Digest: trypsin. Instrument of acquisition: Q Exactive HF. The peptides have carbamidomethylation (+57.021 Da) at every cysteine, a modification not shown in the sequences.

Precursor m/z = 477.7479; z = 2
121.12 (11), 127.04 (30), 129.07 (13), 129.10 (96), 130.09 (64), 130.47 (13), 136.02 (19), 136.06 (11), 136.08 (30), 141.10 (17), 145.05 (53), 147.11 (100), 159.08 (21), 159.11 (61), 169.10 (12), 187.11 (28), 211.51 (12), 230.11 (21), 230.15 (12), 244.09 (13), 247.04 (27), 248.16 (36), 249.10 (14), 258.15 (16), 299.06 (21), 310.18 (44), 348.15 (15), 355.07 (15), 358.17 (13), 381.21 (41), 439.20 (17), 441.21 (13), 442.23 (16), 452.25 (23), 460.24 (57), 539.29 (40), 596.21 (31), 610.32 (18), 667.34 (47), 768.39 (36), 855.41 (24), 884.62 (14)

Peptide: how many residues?
Residue count: 10.

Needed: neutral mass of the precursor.
953.481 Da; that is (m/z − 1.00728) times 2.

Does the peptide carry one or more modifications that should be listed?
Nope.

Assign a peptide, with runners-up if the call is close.
VSTGASAAYK
Certainty: confident
Other candidates: none in contention

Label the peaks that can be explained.
147.11 = y1, 129.10 = y1-H2O, 130.09 = y1-NH3, 159.11 = a2, 667.34 = y7, 310.18 = y2, 381.21 = y3, 539.29 = y5, 768.39 = y8, 136.08 = imm(Y), 187.11 = b2, 855.41 = y9, 452.25 = y4, 159.08 = internal TG, 230.11 = internal TGA, 610.32 = y6, 129.07 = internal GA, 169.10 = b2-H2O

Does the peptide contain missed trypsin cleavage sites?
The peptide contains none.

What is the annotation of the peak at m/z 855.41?
m/z 855.41: y9, the last 9 residues (STGASAAYK), charge 1+.

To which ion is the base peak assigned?
That's y1 at m/z 147.11, in other words the last residue (K), charge 1+.

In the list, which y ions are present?
y1, y2, y3, y4, y5, y6, y7, y8 and y9.